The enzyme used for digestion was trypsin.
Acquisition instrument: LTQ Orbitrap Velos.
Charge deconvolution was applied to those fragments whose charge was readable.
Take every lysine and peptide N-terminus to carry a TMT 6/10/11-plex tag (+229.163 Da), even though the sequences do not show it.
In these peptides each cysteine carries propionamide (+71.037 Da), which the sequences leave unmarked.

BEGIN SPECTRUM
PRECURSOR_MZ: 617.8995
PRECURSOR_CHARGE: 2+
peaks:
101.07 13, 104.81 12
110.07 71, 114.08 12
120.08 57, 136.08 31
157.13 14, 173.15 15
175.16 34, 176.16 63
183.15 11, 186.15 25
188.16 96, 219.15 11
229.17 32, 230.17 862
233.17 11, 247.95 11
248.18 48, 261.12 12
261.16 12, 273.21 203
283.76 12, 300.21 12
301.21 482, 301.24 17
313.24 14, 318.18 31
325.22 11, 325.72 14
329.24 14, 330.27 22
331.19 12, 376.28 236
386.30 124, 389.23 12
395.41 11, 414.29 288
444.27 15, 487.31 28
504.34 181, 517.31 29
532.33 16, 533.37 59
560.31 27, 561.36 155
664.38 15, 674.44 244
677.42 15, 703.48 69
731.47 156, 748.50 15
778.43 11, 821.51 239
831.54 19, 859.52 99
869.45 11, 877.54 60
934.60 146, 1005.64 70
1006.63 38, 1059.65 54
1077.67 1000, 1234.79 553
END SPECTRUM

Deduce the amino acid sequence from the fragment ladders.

The 2+ precursor at m/z 617.8995 corresponds to a neutral mass of 1233.784 Da.

y ions: C-terminus first, starting mass water plus a proton (19.018):
y1 376.28: +357.26 = K(+229.16)
y2 504.34: +128.06 = Q
y4 674.44: +170.10 = tentatively A + V, or G + L/I, order unknown
y5 821.51: +147.07 = F
y6 934.60: +113.09 = L/I
MH+ - last y ion: 300.19 = A with the terminal +229.16

In the b series, reading runs from the N-terminus and begins at a proton (1.007):
b1 301.21: +300.20 = A with the terminal +229.16
b2 414.29: +113.08 = L/I
b3 561.36: +147.07 = F
b5 731.47: +170.11 = tentatively A + V, or G + L/I, order unknown
b6 859.52: +128.05 = Q
The last b ion falls 357.26 short of MH+ minus water, which corresponds to K(+229.16)

Sequence with mass gaps: ALF{170.11}QK. Read L as L or I.

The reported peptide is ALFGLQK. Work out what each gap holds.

170.11: GL, 170.106 by calculation
Whole peptide: calculated 1233.785 Da, measured 1233.784.

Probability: 0.98
Interpreted peaks: 376.28 [y(1) +K] | 504.34 [y(2) +Q] | 674.44 [y(4) +GL] | 821.51 [y(5) +F] | 934.60 [y(6) +L] | 301.21 [b(1) +A] | 414.29 [b(2) +L] | 561.36 [b(3) +F] | 731.47 [b(5) +GL] | 859.52 [b(6) +Q] | 487.31 [y(2)-NH3] | 273.21 [a(1)] | 386.30 [a(2)] | 533.37 [a(3)] | 703.48 [a(5)] | 1234.79 [precursor] | 318.18 [internal LFG] | 101.07 [imm. Q] | 120.08 [imm. F] | 230.17 [intact tag]